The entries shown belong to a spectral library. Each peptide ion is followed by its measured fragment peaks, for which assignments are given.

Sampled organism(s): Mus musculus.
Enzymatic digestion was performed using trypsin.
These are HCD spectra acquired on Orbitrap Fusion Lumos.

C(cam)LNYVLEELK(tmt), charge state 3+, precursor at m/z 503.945
(133.043 7) = a1
(136.076 6) = imm(Y)
(159.092 2)
(178.198 4)
(178.205 12)
(197.128 7)
(213.087 2)
(215.139 7) = internal-LE-28
(228.134 2) = internal-LN
(229.100 2)
(230.170 17) = whole tag
(231.097 3) = internal-EE-28
(233.092 2)
(241.082 4) = internal-EE-18
(243.134 6) = internal-LE
(245.183 3) = y2^2
(246.127 19) = a2
(250.118 7) = internal-NY-28
(259.092 3) = internal-EE
(263.139 2) = internal-YV
(273.138 2)
(274.122 20) = b2
(278.113 6) = internal-NY
(300.174 3)
(328.169 2)
(331.254 3)
(332.160 2)
(346.176 2)
(359.249 2) = y1-17
(360.155 2)
(360.170 2) = a3
(370.154 3) = b3-18
(371.138 2) = b3-17
(372.176 2) = internal-LEE
(376.276 100) = y1
(377.182 9) = internal-NYV
(386.260 2)
(388.165 45) = b3
(391.197 3) = internal-LNY
(401.182 2)
(442.211 3)
(445.245 4)
(446.235 3)
(473.239 2)
(475.344 2)
(489.360 50) = y2
(490.266 3) = internal-LNYV
(506.206 3)
(523.233 11) = a4
(534.202 3) = b4-17
(537.213 2)
(551.228 26) = b4
(600.392 9) = y3-18
(605.275 6)
(618.402 28) = y3
(622.301 3) = a5
(633.270 3) = b5-17
(650.296 6) = b5
(711.423 3)
(718.358 2)
(729.434 11) = y4-18
(747.444 20) = y4
(763.380 2) = b6
(860.527 6) = y5
Assignment confidence: almost certain, 99%

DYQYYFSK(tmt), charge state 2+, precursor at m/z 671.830
(120.081 7) = imm(F)
(136.076 40) = imm(Y)
(146.060 1)
(173.150 1)
(178.198 2)
(178.204 12)
(181.097 1)
(188.070 2)
(188.160 1)
(191.081 2)
(206.081 2)
(230.170 30) = whole tag
(230.179 1)
(233.092 4)
(234.076 1)
(246.124 6)
(247.108 9)
(251.103 100) = a2
(261.087 3) = b2-18
(264.134 11) = internal-YQ-28
(274.119 5)
(275.103 2)
(278.114 1)
(279.098 26) = b2
(283.144 2) = internal-YF-28
(292.129 12) = internal-YQ
(296.124 11)
(299.139 7) = internal-YY-28
(311.139 1) = internal-YF
(313.243 1)
(327.134 2) = internal-YY
(330.270 2)
(369.145 4)
(376.276 34) = y1
(389.146 3) = b3-18
(390.129 2) = b3-17
(397.140 1)
(407.156 22) = b3
(410.171 1)
(420.155 1)
(437.182 2)
(438.167 2)
(442.161 2)
(445.297 2) = y2-18
(455.193 4) = internal-YQY
(462.306 1)
(463.308 69) = y2
(473.291 1)
(483.187 1)
(507.188 1)
(523.779 2) = y6-18^2
(525.199 3)
(552.210 1) = b4-18
(570.219 5) = b4
(592.366 3) = y3-18
(610.376 82) = y3
(610.416 1)
(755.428 3) = y4-18
(773.439 63) = y4
(774.492 1)
(783.425 1)
(936.502 32) = y5
(1047.532 4) = y6-17
(1064.560 2) = y6
Assignment confidence: almost certain, 99%

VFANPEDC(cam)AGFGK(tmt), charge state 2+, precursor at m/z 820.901
(120.081 34) = imm(F)
(141.066 3)
(169.097 5)
(178.203 19)
(186.087 5) = internal-AN
(191.118 4) = internal-FA-28
(195.076 3)
(199.108 12) = internal-PE-28
(212.103 3) = internal-NP
(219.113 6) = internal-FA
(219.149 52) = a2
(227.102 17) = internal-PE
(230.170 22) = whole tag
(247.144 48) = b2
(270.145 3)
(276.065 2) = internal-DC(cam)
(289.096 2) = internal-C(cam)AG
(299.139 5)
(305.161 2)
(307.092 4)
(318.181 14) = b3
(324.119 5) = internal-PED-18
(333.156 9) = internal-FAN
(342.130 29) = internal-PED
(359.156 5)
(376.276 17) = y1
(387.097 4)
(387.202 7)
(395.156 2)
(411.151 6)
(422.119 3)
(432.225 2) = b4
(433.297 69) = y2
(456.172 4) = internal-NPED
(474.165 6)
(482.189 3)
(502.160 6) = internal-PEDC(cam)
(545.202 5)
(573.197 4) = internal-PEDC(cam)A
(580.366 35) = y3
(587.281 2)
(596.287 3) = y9-18^2
(602.350 2)
(605.293 7) = y9^2
(630.219 3) = internal-PEDC(cam)AG
(637.387 100) = y4
(641.292 3) = b6-17
(708.424 51) = y5
(749.293 4)
(777.446 2)
(850.444 2)
(851.429 3) = y6-17
(868.454 55) = y6
(965.471 3) = y7-18
(983.481 54) = y7
(1094.513 9) = y8-18
(1112.524 17) = y8
(1122.508 4)
(1173.554 4)
(1191.566 6) = y9-18
(1209.576 69) = y9
(1323.620 4) = y10
(1334.589 3)
(1394.656 4) = y11
Assignment confidence: almost certain, 99%

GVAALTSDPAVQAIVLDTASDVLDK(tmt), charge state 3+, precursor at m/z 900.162
(120.081 6)
(157.097 13) = b2
(169.097 8) = internal-PA
(178.202 17)
(183.113 8)
(185.165 7) = internal-IV-28
(200.103 6) = internal-QA
(213.160 7) = internal-IV
(217.082 6) = internal-DT
(228.134 46) = b3
(230.170 36) = whole tag
(254.150 5)
(268.166 11) = internal-PAV
(270.109 5)
(271.177 10) = a4
(284.124 6) = internal-DPA
(296.197 6)
(299.172 36) = b4
(312.156 7)
(313.187 19) = internal-QAI
(328.187 6) = internal-VLD
(355.198 5)
(367.234 9)
(376.276 100) = y1
(383.193 6) = internal-DPAV
(384.261 16) = a5
(396.225 17) = internal-PAVQ
(400.220 7)
(412.256 26) = b5
(467.262 23) = internal-PAVQA
(470.225 9)
(491.303 67) = y2
(495.293 7) = b6-18
(513.304 9) = b6
(560.361 22)
(571.272 7)
(580.346 14) = internal-PAVQAI
(582.290 5)
(604.388 81) = y3
(669.321 8)
(679.414 9)
(695.373 6)
(697.352 7) = b8-18
(699.332 8)
(703.456 42) = y4
(715.363 8) = b8
(770.369 15)
(782.406 7)
(818.483 28) = y5
(865.442 9) = b10-18
(883.453 23) = b10
(905.515 64) = y6
(964.510 7) = b11-18
(976.552 24) = y7
(982.521 15) = b11
(1077.600 17) = y8
(1174.615 7) = y9-18
(1181.616 14) = b13
(1192.626 24) = y9
(1287.699 7) = y10-18
(1305.710 13) = y10
(1306.714 14) = y10+i
(1386.767 5) = y11-18
(1404.779 10) = y11
Assignment confidence: almost certain, 99%